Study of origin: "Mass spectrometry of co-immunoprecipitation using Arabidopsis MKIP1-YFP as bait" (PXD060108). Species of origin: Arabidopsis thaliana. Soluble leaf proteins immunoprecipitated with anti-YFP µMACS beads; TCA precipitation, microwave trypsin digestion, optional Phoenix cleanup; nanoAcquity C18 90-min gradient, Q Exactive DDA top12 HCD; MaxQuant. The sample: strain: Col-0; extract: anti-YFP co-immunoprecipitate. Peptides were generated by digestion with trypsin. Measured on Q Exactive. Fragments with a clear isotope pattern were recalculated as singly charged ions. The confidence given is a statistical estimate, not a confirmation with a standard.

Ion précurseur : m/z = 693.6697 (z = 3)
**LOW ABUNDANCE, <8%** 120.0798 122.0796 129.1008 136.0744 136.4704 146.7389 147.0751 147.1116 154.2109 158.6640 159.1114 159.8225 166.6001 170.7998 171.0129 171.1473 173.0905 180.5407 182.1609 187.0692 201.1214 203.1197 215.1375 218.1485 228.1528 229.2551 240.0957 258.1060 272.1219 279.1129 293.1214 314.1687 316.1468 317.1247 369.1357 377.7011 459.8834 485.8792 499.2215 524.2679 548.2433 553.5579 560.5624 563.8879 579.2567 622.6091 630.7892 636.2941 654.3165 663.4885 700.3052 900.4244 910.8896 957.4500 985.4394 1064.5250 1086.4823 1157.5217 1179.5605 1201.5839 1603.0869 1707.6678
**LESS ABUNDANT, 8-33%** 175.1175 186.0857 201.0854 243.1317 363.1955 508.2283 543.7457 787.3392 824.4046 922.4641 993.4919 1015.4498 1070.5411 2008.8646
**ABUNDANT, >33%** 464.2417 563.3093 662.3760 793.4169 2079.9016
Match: IEAEEQSLDAAEMVVTSTR (confident)
PTMs: none | Error: +1.7 ppm | Cleavages seen: 14 of 18 | Residues whose order the peaks leave open: I1-E2, E4-Q6, S17-T18
What each peak is: 173.0905 (int(EA-CO)); 175.1175 (y1); 187.0692 (int(DA)); 201.0854 (int(EA)); 201.1214 (int(SL)); 215.1375 (a2); 240.0957 (int(EQ-H2O)); 243.1317 (b2); 258.1060 (int(EQ)); 272.1219 (int(AAE)); 314.1687 (b3); 316.1468 (int(SLD)); 363.1955 (y3); 464.2417 (y4); 563.3093 (y5); 662.3760 (y6); 700.3052 (b6); 787.3392 (b7); 793.4169 (y7); 900.4244 (b8); 922.4641 (y8); 993.4919 (y9); 1015.4498 (b9); 1064.5250 (y10); 1086.4823 (b10); 1157.5217 (b11); 1179.5605 (y11)